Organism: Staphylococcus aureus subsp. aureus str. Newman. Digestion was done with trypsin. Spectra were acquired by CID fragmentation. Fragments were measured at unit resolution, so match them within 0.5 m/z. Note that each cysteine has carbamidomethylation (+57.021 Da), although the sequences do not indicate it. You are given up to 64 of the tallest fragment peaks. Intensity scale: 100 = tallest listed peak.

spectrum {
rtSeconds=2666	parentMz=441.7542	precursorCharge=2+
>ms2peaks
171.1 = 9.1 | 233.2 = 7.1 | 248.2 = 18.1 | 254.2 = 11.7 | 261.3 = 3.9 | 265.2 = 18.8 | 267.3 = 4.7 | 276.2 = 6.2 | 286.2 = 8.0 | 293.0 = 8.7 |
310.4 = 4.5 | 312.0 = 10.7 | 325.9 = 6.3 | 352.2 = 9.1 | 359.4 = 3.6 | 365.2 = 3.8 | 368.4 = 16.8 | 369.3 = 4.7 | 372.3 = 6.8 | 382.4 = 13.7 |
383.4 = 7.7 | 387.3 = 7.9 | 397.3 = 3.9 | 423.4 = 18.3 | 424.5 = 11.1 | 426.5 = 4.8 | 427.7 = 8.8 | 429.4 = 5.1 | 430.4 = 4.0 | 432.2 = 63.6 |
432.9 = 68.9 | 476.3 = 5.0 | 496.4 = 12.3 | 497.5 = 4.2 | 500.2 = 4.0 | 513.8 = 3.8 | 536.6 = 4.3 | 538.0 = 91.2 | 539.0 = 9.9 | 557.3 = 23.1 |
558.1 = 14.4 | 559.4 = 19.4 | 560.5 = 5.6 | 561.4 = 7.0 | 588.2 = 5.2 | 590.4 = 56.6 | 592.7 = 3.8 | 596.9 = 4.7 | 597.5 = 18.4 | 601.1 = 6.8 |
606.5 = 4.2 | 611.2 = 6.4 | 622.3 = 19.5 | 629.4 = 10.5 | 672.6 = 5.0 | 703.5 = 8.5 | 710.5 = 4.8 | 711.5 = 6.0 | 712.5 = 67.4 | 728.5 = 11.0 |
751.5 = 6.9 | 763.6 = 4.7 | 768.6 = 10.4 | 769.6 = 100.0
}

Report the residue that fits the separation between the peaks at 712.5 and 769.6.
That is a gap of 57.1, so it matches glycine (G) (residue mass 57.0).

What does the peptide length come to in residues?
Its length is 8 residues.

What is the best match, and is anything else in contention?
IGDTIEVK(+8.01)
How sure: secure, 99%

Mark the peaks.
m/z 769.6: y7
m/z 432.9: precursor-H2O 2+
m/z 712.5: y6
m/z 597.5: y5
m/z 496.4: y4
m/z 254.2: y2
m/z 728.5: b7
m/z 629.4: b6
m/z 171.1: b2
m/z 286.2: b3
m/z 387.3: b4
m/z 383.4: y3
m/z 751.5: y7-H2O
m/z 710.5: b7-H2O
m/z 497.5: y4 isotope

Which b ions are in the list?
b2, b3, b4, b6 and b7.

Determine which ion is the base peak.
The peak at m/z 769.6 belongs to y7, i.e. the last 7 residues (GDTIEVK), charge 1+.